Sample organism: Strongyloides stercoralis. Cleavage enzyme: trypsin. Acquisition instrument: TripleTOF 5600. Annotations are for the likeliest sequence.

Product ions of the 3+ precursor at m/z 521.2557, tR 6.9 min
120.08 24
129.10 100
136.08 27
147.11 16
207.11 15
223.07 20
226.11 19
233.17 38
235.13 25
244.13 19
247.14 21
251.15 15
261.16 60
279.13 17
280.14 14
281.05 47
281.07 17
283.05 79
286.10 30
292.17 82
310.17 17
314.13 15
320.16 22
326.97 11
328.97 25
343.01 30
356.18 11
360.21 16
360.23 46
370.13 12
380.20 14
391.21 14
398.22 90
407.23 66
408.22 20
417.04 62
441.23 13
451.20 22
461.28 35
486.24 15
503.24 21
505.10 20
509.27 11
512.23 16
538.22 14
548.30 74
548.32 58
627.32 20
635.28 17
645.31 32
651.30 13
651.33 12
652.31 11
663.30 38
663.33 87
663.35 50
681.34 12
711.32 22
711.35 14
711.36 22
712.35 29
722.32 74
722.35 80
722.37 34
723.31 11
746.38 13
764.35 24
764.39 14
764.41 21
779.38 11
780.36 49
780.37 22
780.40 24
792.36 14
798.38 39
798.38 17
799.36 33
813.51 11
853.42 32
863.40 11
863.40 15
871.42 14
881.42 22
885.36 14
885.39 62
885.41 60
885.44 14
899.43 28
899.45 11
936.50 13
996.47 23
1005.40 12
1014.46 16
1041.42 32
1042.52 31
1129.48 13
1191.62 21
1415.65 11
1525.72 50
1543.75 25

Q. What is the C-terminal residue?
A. K = lysine.

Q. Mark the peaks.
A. 120.08 is imm. F | 233.17 is a2 | 244.13 is y2-NH3 | 261.16 is b2 | 314.13 is int(PTD) | 356.18 is b6^2 | 360.23 is y3 | 398.22 is b3 | 451.20 is int(HPTD) | 461.28 is y4 | 548.30 is y5 | 645.31 is y6-H2O | 651.30 is b12^2 | 663.33 is y6 | 711.35 is b6 | 746.38 is y7-H2O | 764.39 is y7 | 780.37 is b7-H2O | 798.38 is b7 | 881.42 is b8-H2O | 899.43 is b8 | 1014.46 is b9 | 1415.65 is b13

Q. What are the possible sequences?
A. FIHPTDSTDSTVNK
P(correct): 0.99

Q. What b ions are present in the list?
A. b2, b3, b6, b7, b8, b9, b12 and b13.